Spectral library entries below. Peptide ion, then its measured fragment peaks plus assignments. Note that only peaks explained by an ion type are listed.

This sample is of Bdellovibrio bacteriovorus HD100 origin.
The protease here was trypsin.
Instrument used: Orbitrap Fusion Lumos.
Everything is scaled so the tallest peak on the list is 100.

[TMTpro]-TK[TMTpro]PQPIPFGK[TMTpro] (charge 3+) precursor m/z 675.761
m/z 226.119, i 5, ann internal-PQ
m/z 305.215, i 7, ann tag ion
m/z 376.735, i 7, ann y4++
m/z 406.263, i 6, ann b1
m/z 419.786, i 22, ann b2++
m/z 451.321, i 7, ann y1
m/z 508.342, i 24, ann y2
m/z 532.341, i 94, ann b4++
m/z 580.868, i 18, ann b5++
m/z 637.410, i 39, ann b6++
m/z 655.409, i 14, ann y3
m/z 752.462, i 100, ann y4
m/z 838.563, i 11, ann b2
m/z 865.545, i 5, ann y5
m/z 962.600, i 14, ann y6
m/z 1063.676, i 7, ann b4
m/z 1187.711, i 6, ann y8
m/z 1273.818, i 5, ann b6
Reliability: 99%

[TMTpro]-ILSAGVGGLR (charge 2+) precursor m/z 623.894
m/z 305.214, i 44, ann tag ion
m/z 385.219, i 24, ann y4-NH3
m/z 390.303, i 49, ann a1
m/z 402.246, i 17, ann y4
m/z 418.298, i 86, ann b1
m/z 531.382, i 43, ann b2
m/z 614.891, i 23, ann p-H2O++
m/z 618.413, i 22, ann b3
m/z 629.372, i 17, ann y7
m/z 716.404, i 49, ann y8
m/z 746.471, i 73, ann b5
m/z 829.487, i 100, ann y9
m/z 845.542, i 26, ann b6
m/z 959.578, i 28, ann b8
Reliability: 99%

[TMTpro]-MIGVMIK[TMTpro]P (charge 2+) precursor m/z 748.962
m/z 305.214, i 49, ann tag ion
m/z 408.260, i 27, ann a1
m/z 436.254, i 96, ann b1
m/z 546.395, i 13, ann internal-IK[TMTpro]
m/z 548.373, i 70, ann y2
m/z 549.337, i 55, ann b2
m/z 606.360, i 49, ann b3
m/z 661.456, i 24, ann y3
m/z 677.433, i 54, ann a4
m/z 691.431, i 100, ann b7++
m/z 705.428, i 77, ann b4
m/z 792.495, i 39, ann y4
m/z 836.468, i 98, ann b5
m/z 948.586, i 28, ann y6
m/z 949.552, i 70, ann b6
m/z 1061.672, i 14, ann y7
Reliability: 99%

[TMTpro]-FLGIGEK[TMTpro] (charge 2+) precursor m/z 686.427
m/z 305.214, i 34, ann tag ion
m/z 424.288, i 36, ann a1
m/z 451.320, i 76, ann y1
m/z 452.283, i 100, ann b1
m/z 537.370, i 10, ann a2
m/z 565.367, i 48, ann b2
m/z 580.364, i 15, ann y2
m/z 622.388, i 72, ann b3
m/z 637.383, i 98, ann y3
m/z 677.421, i 7, ann p-H2O++
m/z 707.478, i 25, ann a4
m/z 735.472, i 58, ann b4
m/z 750.467, i 23, ann y4
m/z 792.494, i 16, ann b5
m/z 807.489, i 75, ann y5
m/z 920.573, i 52, ann y6
m/z 921.534, i 31, ann b6
Reliability: 99%

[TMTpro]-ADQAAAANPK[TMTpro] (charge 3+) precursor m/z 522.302
m/z 274.690, i 30, ann y2++
m/z 305.214, i 9, ann tag ion
m/z 376.251, i 8, ann b1
m/z 451.319, i 34, ann y1
m/z 491.277, i 24, ann b2
m/z 548.372, i 100, ann y2
m/z 619.336, i 81, ann b3
m/z 662.412, i 6, ann y3
m/z 690.373, i 53, ann b4
m/z 761.408, i 36, ann b5
m/z 832.446, i 15, ann b6
m/z 903.482, i 5, ann b7
Reliability: 99%